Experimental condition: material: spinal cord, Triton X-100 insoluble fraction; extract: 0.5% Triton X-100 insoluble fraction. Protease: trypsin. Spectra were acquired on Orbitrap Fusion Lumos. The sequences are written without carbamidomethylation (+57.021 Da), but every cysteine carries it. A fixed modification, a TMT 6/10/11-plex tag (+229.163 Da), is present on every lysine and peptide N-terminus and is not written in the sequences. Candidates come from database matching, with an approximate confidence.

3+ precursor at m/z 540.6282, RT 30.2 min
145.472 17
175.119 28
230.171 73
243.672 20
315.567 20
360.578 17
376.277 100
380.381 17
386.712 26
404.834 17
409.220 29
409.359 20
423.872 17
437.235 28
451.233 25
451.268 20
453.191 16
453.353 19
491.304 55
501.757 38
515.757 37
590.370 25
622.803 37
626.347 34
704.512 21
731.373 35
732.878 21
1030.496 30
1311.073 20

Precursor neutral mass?
The m/z less the proton mass (1.00728), all multiplied by 3, is 1618.863 Da.

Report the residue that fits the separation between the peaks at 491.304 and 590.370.
Gap: 99.066 | Match: valine (V) | Residue mass: 99.068

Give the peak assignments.
230.17 intact tag; 376.28 y1; 386.71 b4²⁺; 451.23 b5²⁺; 491.30 y2; 515.76 b6²⁺; 590.37 y3; 622.80 b8²⁺; 626.35 b3-NH3; 1030.50 b6

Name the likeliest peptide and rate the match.
RQEEEEVDK
Probability correct: 99%